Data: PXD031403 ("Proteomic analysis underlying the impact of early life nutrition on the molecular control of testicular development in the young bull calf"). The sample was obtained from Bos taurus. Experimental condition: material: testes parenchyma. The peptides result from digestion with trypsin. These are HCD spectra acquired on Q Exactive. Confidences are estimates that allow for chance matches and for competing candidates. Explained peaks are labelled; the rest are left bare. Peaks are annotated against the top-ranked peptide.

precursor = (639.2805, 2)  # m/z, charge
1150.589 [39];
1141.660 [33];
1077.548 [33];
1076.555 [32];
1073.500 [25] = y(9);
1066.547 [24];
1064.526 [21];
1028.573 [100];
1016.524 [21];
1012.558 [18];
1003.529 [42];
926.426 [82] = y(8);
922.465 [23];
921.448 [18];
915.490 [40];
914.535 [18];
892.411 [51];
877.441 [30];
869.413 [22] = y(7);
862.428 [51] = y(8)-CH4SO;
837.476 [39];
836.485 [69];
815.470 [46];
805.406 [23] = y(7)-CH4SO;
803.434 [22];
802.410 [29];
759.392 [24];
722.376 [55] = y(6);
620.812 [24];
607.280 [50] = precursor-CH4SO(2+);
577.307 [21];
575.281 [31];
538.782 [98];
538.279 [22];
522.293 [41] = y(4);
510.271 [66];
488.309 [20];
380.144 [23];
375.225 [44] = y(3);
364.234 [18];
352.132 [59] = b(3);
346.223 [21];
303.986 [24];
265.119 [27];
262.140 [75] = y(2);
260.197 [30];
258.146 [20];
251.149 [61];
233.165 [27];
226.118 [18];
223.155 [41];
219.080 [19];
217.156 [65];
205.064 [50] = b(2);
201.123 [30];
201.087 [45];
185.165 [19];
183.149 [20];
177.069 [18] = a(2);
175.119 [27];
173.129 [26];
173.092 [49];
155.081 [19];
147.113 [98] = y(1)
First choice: M(ox)GFGM(ox)AEFLDK (confidence 99%)
Modifications: oxidation on M1 and oxidation on M5 | Bonds covered: 8 of 10 | From protein: Squalene synthase (FDFT1, Q32KR6) | Species: Bos taurus | Neutral mass: 1276.546 Da